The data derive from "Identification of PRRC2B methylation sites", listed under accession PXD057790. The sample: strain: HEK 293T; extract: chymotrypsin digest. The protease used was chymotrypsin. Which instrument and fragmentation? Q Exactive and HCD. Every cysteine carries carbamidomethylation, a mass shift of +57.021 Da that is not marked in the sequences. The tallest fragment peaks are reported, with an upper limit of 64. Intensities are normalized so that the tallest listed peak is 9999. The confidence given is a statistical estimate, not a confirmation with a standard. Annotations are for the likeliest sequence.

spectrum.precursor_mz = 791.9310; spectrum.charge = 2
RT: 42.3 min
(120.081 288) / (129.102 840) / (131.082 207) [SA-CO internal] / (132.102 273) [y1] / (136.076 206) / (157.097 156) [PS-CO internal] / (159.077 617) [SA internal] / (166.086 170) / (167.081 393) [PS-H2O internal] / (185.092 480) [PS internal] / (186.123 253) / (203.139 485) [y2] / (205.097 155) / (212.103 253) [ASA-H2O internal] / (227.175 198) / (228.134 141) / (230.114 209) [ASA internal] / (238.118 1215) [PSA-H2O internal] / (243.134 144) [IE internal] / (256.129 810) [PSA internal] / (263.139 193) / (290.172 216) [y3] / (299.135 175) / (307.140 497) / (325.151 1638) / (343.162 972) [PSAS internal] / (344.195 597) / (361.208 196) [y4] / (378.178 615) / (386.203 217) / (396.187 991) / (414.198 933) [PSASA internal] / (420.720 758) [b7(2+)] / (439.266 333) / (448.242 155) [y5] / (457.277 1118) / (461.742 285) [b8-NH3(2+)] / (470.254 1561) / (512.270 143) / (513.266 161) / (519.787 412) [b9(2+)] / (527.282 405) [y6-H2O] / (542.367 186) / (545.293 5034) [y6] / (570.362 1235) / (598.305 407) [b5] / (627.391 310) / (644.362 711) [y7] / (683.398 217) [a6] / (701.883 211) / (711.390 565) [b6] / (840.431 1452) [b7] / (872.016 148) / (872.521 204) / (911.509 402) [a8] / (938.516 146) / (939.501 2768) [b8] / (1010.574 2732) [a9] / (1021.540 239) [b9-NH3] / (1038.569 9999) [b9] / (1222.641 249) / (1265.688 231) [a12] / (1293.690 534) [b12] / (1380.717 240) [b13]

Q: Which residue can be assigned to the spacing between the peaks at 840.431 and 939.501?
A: The interval measures 99.070 and matches valine (V), residue mass 99.068.

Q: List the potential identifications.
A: NRQAQIEVVPSASAL (0.99)

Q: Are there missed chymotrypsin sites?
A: Count: 0.

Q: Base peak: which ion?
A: The annotation at m/z 1038.569 is b9, which stands for the first 9 residues (NRQAQIEVV), charge 1+.

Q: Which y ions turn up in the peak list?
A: y1, y2, y3, y4, y5, y6 and y7.